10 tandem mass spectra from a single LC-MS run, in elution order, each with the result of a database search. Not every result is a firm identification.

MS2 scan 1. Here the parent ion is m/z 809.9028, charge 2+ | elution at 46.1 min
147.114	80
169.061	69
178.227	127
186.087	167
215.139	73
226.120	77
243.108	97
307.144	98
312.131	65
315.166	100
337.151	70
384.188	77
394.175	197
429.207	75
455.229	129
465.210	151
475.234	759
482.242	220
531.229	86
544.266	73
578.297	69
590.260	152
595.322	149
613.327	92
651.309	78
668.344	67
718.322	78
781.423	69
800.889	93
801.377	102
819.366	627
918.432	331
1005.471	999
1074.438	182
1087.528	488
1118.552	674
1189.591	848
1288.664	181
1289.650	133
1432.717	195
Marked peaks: y_1 (147.114) | y_2 (307.144) | y_4 (475.234) | y_5 (590.260) | y_6 (718.322) | y_7 (819.366) | y_8 (918.432) | y_9 (1005.471) | y_10 (1118.552) | y_11 (1189.591) | y_12 (1288.664) | y_14 (1432.717) | b_2 (186.087) | b_3 (243.108) | b_5 (429.207) | b_7 (613.327) | b_2-NH3 (169.061) | b_4-H2O (312.131) | b_6-H2O (482.242) | b_7-H2O (595.322) | b_9-H2O (781.423) | parent-NH3 2+ (800.889) | int. GSVA (315.166)
Proposed sequence: GQGSVALSVTQDPAC[Carbamidomethyl]K with an M+1 precursor (99%)

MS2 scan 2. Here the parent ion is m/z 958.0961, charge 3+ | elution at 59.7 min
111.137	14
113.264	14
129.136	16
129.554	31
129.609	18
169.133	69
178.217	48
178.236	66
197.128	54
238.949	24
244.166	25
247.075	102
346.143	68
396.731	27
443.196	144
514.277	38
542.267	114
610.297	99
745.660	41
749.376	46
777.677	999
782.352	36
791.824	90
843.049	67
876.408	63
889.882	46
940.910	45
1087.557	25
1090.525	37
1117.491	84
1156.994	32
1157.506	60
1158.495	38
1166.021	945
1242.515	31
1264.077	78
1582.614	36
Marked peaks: y_5 (610.297) | y_7 (782.352) | y_10 (1242.515) | y_13 (1582.614) | y_13 2+ (791.824) | y_15 2+ (889.882) | y_19 2+ (1117.491) | y_20 2+ (1166.021) | y_22 2+ (1264.077) | y_22 3+ (843.049) | b_2 (247.075) | b_3 (346.143) | b_4 (443.196) | b_5 (542.267) | y_20-H2O 2+ (1156.994) | y_20-NH3 2+ (1157.506) | int. VP-CO (169.133) | int. VP (197.128)
Proposed sequence: MDVPVPPEQTPVPQDC[Carbamidomethyl]YHGN[Deamidated]GQSYR (85%)

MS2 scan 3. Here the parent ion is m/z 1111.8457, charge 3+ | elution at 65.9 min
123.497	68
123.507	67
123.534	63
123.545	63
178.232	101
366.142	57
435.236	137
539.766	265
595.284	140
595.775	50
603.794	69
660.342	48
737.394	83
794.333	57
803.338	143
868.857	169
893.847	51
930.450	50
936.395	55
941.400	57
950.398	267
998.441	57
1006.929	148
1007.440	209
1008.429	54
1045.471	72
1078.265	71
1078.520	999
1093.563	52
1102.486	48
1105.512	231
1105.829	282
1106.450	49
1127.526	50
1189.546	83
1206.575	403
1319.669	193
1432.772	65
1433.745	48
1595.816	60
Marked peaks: y_3 (435.236) | y_6 (737.394) | y_9 (1078.520) | y_9 2+ (539.766) | y_10 (1206.575) | y_10 2+ (603.794) | y_11 (1319.669) | y_11 2+ (660.342) | y_13 (1595.816) | b_7 (930.450) | b_8 (1045.471) | b_9 (1102.486) | b_14 2+ (803.338) | b_15 2+ (868.857) | b_16 2+ (950.398) | b_17 2+ (1006.929) | b_19 2+ (1127.526) | y_10-NH3 (1189.546) | y_10-NH3 2+ (595.284) | b_14-H2O 2+ (794.333) | b_16-H2O 2+ (941.400) | parent-NH3 3+ (1105.512)
Proposed sequence: EC[Carbamidomethyl]EEIIRN[Deamidated]GGETSEMYLIQPEDSSKPYR with an M+2 precursor (90%)

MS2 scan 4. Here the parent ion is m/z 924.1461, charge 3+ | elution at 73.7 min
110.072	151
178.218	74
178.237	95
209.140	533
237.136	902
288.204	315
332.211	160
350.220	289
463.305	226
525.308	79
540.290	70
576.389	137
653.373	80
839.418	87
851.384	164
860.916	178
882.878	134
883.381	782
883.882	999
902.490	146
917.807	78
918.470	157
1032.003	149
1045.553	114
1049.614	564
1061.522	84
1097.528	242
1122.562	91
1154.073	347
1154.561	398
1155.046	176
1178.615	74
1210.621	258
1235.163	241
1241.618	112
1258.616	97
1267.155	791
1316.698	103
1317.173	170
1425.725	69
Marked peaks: y_2 (288.204) | y_4 (540.290) | y_5 (653.373) | y_9 (1049.614) | y_9 2+ (525.308) | y_13 (1425.725) | y_19 2+ (1032.003) | y_20 2+ (1097.528) | y_21 2+ (1154.073) | y_22 2+ (1210.621) | y_23 2+ (1267.155) | y_24 2+ (1316.698) | b_2 (237.136) | b_3 (350.220) | b_4 (463.305) | b_5 (576.389) | b_16 2+ (860.916) | b_23 2+ (1241.618) | y_22-CH4SO 2+ (1178.615) | y_23-CH4SO 2+ (1235.163) | b_3-H2O (332.211) | a_2 (209.140) | parent-H2O 3+ (917.807) | H immonium (110.072)
Proposed sequence: HVIIIMTDGLHNM[Oxidation]GGDPVTVIHDIR with an M+1 precursor (90%)

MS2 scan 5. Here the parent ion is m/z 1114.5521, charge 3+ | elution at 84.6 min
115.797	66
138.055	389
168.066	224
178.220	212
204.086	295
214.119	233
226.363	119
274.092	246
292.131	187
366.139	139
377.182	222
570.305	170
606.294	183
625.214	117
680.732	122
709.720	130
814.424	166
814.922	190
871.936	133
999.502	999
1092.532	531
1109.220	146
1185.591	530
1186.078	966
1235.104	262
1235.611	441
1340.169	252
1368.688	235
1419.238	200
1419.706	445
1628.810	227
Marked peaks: y_5 (570.305) | y_14 2+ (814.424) | y_15 2+ (871.936) | y_18 2+ (999.502) | y_20 2+ (1092.532) | y_22 2+ (1235.104) | y_24 2+ (1340.169) | y_25 2+ (1368.688) | b_2 (214.119) | b_3 (377.182) | b_5 (606.294) | y_14 2+ isotope (814.922) | y_22 2+ isotope (1235.611)
Proposed sequence: VNYQTGPIVWGEPGTN[Deamidated]GQHAFYQLIHQGTK (80%)

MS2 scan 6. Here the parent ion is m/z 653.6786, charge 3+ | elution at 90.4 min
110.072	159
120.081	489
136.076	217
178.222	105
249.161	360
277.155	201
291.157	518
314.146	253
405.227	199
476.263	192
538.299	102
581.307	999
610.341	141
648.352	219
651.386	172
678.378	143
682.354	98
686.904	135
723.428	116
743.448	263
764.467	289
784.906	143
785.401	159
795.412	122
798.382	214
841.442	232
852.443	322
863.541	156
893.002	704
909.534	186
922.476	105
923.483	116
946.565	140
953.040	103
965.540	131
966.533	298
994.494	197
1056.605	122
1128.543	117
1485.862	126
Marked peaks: y_6 (648.352) | y_7 (795.412) | y_8 (852.443) | y_9 (965.540) | y_17 2+ (923.483) | b_7 (798.382) | b_9 (994.494) | H immonium (110.072) | F immonium (120.081)
Proposed sequence: LN[Deamidated]DGHFIPVLGFGTFAPR (85%)

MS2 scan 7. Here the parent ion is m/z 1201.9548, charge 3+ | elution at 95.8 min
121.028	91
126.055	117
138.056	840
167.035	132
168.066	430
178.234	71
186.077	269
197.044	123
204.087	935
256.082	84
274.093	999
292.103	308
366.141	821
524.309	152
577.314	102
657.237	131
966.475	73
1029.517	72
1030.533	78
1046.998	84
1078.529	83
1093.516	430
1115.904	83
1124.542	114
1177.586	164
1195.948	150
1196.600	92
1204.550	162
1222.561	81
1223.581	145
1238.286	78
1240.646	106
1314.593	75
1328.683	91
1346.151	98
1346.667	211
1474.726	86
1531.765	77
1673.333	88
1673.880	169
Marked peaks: y_7 (966.475) | y_9 (1124.542) | y_18 2+ (1046.998) | y_24 2+ (1346.151) | y_26 2+ (1474.726) | b_5-H2O (524.309) | parent-NH3 3+ (1195.948)
Proposed sequence: DVLTIIEKPTGSKQPAGC[Carbamidomethyl]LENQVSAFLEEIC[Carbamidomethyl]R with an M+1 precursor (60%)

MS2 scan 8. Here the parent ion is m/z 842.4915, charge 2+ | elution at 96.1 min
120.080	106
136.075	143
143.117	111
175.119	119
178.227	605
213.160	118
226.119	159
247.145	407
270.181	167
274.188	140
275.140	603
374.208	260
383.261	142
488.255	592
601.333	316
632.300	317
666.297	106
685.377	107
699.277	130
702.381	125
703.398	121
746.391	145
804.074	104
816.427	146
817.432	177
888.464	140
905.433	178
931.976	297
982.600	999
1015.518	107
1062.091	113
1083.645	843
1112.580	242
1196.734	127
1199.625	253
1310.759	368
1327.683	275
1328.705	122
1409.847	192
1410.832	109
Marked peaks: y_10 (982.600) | y_11 (1083.645) | y_12 (1196.734) | y_13 (1310.759) | y_14 (1409.847) | b_2 (275.140) | b_3 (374.208) | b_4 (488.255) | b_5 (601.333) | b_6 (702.381) | a_2 (247.145) | int. LV (213.160) | int. VGI (270.181) | F immonium (120.080)
Proposed sequence: [Delta:H(2)C(2)]-TFVNITPAEVGILVGK (35%)

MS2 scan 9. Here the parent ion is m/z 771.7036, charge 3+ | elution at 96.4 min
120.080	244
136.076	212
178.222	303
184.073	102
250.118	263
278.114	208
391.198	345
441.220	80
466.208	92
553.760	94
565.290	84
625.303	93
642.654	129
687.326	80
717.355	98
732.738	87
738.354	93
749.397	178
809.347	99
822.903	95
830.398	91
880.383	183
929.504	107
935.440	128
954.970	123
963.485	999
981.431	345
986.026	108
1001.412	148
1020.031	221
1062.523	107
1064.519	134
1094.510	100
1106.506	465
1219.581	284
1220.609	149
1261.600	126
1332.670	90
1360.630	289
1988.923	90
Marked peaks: y_3 (466.208) | y_6 (809.347) | y_7 (880.383) | y_8 (981.431) | y_9 (1094.510) | b_7 (830.398) | b_9 (1106.506) | b_9 2+ (553.760) | b_10 (1219.581) | b_11 (1332.670) | b_12 2+ (717.355) | F immonium (120.080) | Y immonium (136.076)
Proposed sequence: KSEEENLFEIITADEVHYF (90%)

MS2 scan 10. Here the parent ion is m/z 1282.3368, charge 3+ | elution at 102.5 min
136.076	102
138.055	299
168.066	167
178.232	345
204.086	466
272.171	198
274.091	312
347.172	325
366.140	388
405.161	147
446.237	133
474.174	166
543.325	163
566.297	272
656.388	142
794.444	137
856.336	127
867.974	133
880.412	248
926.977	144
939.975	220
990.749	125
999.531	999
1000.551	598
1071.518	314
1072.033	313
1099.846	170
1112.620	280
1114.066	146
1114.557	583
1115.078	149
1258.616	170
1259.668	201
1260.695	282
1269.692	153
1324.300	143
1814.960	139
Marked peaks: y_2 (272.171) | y_5 (543.325) | y_9 (999.531) | y_10 (1112.620) | y_11 (1259.668) | y_16 2+ (939.975) | b_8 (794.444) | b_12 (1269.692) | int. PFC[Carbamidomethyl] (405.161) | Y immonium (136.076)
Proposed sequence: ALPDVVAQYQALGAELNVLPFC[Carbamidomethyl]SQFIPMEVISAPR with an M+1 precursor (55%)

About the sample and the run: Protein digestion was performed with trypsin. Run on Orbitrap Fusion Lumos, fragmented with HCD.